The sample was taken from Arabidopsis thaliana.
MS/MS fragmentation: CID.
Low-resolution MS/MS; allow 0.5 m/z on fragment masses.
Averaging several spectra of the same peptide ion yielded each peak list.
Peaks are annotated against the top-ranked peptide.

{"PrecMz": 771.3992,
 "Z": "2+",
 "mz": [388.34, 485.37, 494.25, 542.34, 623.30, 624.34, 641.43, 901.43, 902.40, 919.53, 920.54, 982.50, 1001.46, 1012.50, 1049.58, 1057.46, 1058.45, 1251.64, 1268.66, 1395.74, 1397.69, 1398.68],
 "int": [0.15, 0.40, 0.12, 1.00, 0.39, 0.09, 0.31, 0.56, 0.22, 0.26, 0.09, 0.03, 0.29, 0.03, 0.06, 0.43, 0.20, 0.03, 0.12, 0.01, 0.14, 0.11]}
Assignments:
542.34,y4
901.43,b6
1057.46,b8
485.37,y3
623.30,b4
641.43,y5
919.53,y7
902.40,b6 isotope
1058.45,b8 isotope
388.34,y2
494.25,b3
1268.66,y10
624.34,b4 isotope
920.54,y7 isotope
982.50,b7-H2O
Plausible peptides:
1) (+144.10)-EGYEFMVGPPK(+144.10) | 0.99
Calculated monoisotopic mass: 1540.7839 Da; Matched intensity: 87%; Bonds covered: 7 of 10; Organism: Arabidopsis thaliana; Order not shown by the fragments: G2-Y3, F5-M6, P10-K11